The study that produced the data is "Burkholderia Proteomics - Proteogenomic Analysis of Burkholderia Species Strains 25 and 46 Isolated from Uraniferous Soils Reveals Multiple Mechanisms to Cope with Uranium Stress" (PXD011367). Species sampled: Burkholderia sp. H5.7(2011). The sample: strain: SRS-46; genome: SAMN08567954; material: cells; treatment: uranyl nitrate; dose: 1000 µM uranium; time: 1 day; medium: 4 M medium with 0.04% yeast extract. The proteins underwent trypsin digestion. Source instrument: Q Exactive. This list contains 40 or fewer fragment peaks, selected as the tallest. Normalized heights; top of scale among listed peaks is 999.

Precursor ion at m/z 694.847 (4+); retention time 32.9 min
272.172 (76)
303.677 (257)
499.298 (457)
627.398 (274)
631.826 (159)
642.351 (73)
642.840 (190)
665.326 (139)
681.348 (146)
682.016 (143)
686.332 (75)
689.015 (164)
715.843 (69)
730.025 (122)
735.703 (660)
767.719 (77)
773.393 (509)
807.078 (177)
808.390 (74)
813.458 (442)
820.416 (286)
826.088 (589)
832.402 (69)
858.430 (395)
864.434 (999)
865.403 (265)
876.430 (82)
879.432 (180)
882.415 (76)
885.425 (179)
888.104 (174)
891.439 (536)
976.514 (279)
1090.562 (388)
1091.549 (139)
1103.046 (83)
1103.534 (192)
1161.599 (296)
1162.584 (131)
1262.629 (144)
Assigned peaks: y4 at 499.298; y5 at 627.398; y7 at 813.458; y8 at 976.514; y9 at 1090.562; y10 at 1161.599; y11 at 1262.629; y11 2+ at 631.826; y16 2+ at 879.432; y18 3+ at 681.348; y19 2+ at 1103.046; y19 3+ at 735.703; y20 3+ at 773.393; y21 3+ at 807.078; y22 3+ at 826.088; y23 3+ at 864.434; y24 3+ at 888.104; b15 2+ at 808.390
Match: NADGTIYQRPFGGHTANYGEKPVQR
Conf.: 99%
Modifications: none
Chemical formula: C121H182N38O38
Monoisotopic mass: 2775.3477 Da
Bonds covered: 15 of 24
Observed mass: 2775.359 Da
Order not shown by the fragments: Q8-R9, P10-H14, G19-E20, P22-R25